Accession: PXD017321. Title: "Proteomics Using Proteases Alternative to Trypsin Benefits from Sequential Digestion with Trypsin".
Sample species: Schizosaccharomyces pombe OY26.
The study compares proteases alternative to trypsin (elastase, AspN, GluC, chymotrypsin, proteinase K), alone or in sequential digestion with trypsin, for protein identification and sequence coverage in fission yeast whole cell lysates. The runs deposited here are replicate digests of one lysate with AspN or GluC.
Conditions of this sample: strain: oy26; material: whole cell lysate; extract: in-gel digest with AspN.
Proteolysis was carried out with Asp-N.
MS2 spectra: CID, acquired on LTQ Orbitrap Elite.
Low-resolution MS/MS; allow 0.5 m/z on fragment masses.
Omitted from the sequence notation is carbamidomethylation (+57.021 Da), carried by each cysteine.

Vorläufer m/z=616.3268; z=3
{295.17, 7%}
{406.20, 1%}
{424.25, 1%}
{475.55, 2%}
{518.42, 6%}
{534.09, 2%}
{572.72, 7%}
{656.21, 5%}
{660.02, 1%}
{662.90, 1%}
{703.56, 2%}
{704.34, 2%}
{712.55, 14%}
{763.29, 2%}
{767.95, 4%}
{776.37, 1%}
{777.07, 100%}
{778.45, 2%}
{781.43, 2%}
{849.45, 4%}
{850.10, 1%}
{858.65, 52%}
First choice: DLKEFAKSFPFLEYL
Chance of being right: 90%
Modifications: none
Monoisotopic mass: 1845.9553 Da
Error: +1.8 ppm
Cleavages seen: 5 of 14
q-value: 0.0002
Protein: Pyridoxal reductase (plr1, O14295)
Measured neutral mass: 1845.959 Da
Stretches of unproven order: D1-F9, P10-F11
Interpreted peaks:
295.17 y2+
518.42 b13+++
534.09 b9++
656.21 b11++
712.55 b12++
767.95 b13-H2O++
777.07 b13++
849.45 b14-H2O++
858.65 b14++